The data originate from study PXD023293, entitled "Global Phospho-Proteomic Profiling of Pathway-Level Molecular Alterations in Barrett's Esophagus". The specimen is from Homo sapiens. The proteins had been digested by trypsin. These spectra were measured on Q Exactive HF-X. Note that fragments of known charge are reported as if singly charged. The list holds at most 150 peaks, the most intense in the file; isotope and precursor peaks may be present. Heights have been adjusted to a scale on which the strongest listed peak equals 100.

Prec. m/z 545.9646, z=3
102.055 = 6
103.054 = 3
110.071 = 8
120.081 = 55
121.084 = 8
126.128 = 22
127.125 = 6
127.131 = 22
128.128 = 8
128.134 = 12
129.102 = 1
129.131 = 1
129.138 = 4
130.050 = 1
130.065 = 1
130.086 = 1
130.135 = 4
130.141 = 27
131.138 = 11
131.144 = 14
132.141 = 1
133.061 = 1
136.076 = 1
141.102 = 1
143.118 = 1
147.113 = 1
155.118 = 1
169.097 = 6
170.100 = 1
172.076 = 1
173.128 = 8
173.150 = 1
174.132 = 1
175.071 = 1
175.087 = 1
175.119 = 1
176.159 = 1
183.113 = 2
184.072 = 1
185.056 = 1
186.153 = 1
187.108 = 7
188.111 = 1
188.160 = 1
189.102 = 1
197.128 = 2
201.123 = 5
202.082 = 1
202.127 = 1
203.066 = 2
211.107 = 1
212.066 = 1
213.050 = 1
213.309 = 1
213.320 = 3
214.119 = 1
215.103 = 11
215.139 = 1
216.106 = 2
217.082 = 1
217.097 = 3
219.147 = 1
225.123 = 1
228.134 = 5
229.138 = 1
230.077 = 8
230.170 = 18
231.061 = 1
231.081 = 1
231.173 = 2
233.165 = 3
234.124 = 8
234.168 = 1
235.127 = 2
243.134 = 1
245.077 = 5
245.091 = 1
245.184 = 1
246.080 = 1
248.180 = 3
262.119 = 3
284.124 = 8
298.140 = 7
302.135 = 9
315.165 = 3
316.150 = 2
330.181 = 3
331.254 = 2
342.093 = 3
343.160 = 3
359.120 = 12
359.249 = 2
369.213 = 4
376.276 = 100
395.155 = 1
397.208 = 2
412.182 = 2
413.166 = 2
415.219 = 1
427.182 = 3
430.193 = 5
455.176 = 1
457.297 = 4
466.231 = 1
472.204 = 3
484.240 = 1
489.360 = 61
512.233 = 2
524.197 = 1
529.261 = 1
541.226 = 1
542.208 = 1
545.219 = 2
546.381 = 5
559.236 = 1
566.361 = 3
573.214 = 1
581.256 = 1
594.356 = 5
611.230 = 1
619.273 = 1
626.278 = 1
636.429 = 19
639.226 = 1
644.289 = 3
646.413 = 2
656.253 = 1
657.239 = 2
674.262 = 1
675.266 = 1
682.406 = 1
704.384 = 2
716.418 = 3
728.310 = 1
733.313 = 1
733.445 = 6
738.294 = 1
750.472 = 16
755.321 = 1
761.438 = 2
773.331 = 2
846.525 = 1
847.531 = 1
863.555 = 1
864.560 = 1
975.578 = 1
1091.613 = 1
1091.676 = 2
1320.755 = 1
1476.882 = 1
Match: VDSLNDEINFLK[TMT6plex]
ID confidence: secure, 99%
Molecular formula: C70[13C]4H119N16[15N]O24 | Calculated mass: 1634.8718 Da | Explained intensity: 81% | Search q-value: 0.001 | From protein: Keratin, type II cytoskeletal 4 (KRT4, P19013) | Location: 262-273 | Organism: Homo sapiens | Residues the ladder does not order: V1-D2
Explained peaks:
- 376.276: y_1
- 489.360: y_2
- 245.184: y_2 2+
- 636.429: y_3
- 750.472: y_4
- 863.555: y_5
- 215.103: b_2
- 302.135: b_3
- 415.219: b_4
- 529.261: b_5
- 644.289: b_6
- 773.331: b_7
- 359.249: y_1-NH3
- 733.445: y_4-NH3
- 846.525: y_5-NH3
- 975.578: y_6-NH3
- 284.124: b_3-H2O
- 397.208: b_4-H2O
- 512.233: b_5-NH3
- 626.278: b_6-H2O
- 755.321: b_7-H2O
- 187.108: a_2
- 173.128: int(SL-CO)
- 175.071: int(DS-CO)
- 183.113: int(SL-H2O)
- 185.056: int(DS-H2O)
- 201.123: int(SL)
- 202.082: int(ND-CO)
- 203.066: int(DS)
- 215.139: int(EI-CO)
- 217.082: int(DE-CO)
- 225.123: int(EI-H2O)
- 228.134: int(LN)
- 230.077: int(ND)
- 234.124: int(NF-CO)
- 243.134: int(EI)
- 245.077: int(DE)
- 262.119: int(NF)
- 298.140: int(DSL-H2O)
- 315.165: int(SLN)
- 316.150: int(DSL)
- 343.160: int(LND)
- 359.120: int(NDE)
- 430.193: int(DSLN)
- 472.204: int(LNDE)
- 102.055: E immonium
- 120.081: F immonium
- 230.170: intact tag
- 126.128: tag reporter
- 127.125: tag reporter
- 127.131: tag reporter
- 128.128: tag reporter
- 128.134: tag reporter
- 129.131: tag reporter
- 129.138: tag reporter
- 130.135: tag reporter
- 130.141: tag reporter
- 131.138: tag reporter
- 131.144: tag reporter
- 121.084: F immonium M+1
- 132.141: tag reporter M+1
- 174.132: int(SL-CO) M+1
- 188.111: a_2 M+1
- 202.127: int(SL) M+1
- 216.106: b_2 M+1
- 229.138: int(LN) M+1
- 231.081: int(ND) M+1
- 231.173: intact tag M+1
- 235.127: int(NF-CO) M+1
- 246.080: int(DE) M+1